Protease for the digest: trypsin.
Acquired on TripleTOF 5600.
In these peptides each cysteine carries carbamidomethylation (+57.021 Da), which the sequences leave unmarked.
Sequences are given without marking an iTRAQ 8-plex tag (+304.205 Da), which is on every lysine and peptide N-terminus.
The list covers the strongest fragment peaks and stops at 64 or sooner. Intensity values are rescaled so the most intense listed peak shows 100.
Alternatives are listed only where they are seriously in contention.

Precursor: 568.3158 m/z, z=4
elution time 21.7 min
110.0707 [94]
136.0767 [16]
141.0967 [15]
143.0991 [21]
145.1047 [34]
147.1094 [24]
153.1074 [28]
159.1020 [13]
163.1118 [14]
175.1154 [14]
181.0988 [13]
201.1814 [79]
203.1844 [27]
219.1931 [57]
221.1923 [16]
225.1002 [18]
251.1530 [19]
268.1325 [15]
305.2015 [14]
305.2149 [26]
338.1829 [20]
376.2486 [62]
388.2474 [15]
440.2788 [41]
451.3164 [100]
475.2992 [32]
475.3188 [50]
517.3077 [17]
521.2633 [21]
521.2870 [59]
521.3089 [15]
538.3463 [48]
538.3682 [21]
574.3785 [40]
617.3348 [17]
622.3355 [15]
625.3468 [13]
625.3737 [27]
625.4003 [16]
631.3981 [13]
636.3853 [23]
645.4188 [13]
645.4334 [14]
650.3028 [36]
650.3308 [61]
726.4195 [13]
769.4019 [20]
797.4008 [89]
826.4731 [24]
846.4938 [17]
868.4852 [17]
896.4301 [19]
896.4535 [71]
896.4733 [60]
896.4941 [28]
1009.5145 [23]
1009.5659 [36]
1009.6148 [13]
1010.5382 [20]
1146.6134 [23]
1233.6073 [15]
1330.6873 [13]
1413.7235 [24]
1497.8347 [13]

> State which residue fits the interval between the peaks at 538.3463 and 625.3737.
The gap is 87.0274, which matches serine (S), residue mass 87.0320.

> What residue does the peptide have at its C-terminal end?
Lysine, i.e. K.

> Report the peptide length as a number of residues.
It has 15 residues.

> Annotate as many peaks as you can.
| m/z | ion |
|---|---|
| 451.3164 | y1 +K |
| 538.3463 | y2 +S |
| 625.3737 | y3 +S |
| 726.4195 | y4 +T |
| 622.3355 | y14^3+ |
| 521.2870 | b2 +TD |
| 650.3308 | b3 +E |
| 797.4008 | b4 +F |
| 896.4733 | b5 +V |
| 1009.5659 | b6 +I |
| 1146.6134 | b7 +H |
| 617.3348 | b8^2+ +S |
| 1330.6873 | b9 +P |
| 1413.7235 | b10-H2O |
| 769.4019 | a4 |
| 338.1829 | IHS internal |
| 110.0707 | imm H |
| 305.2149 | tag ion |

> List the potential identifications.
TDEFVIHSPTLTSSK
Reliability: 0.99

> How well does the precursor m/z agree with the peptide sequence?
We calculate m/z 568.3177, so the error is -3.3 ppm.